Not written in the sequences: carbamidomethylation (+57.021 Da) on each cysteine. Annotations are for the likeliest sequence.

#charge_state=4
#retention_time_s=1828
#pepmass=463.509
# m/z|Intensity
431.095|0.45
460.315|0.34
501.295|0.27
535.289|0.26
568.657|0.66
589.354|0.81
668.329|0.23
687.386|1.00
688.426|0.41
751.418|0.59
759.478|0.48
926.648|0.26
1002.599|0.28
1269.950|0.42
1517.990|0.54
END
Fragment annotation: 460.315 (y4), 589.354 (y5 +E), 688.426 (y6 +V), 759.478 (y7 +A), 1002.599 (y9 +DK), 687.386 (y12(2+) +EEI), 751.418 (y13(2+) +K), 501.295 (y13(3+)), 568.657 (y15(3+) +TT)
Suggested sequence: FTTKEEIDKAVELTVK 90%
Mods: none | Calculated mass: 1850.0037 Da | Explained intensity: 69% | Cleavages seen: 8 of 15 | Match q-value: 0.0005 | Measured neutral mass: 1850.007 Da

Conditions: The origin of the sample is Arabidopsis thaliana. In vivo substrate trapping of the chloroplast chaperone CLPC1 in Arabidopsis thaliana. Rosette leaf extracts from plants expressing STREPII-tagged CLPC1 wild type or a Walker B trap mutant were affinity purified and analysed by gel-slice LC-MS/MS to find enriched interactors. Conditions of this sample: material: rosette leaf, StrepTactin affinity eluate. Proteolysis: trypsin. The experiment used Q Exactive as its mass spectrometer.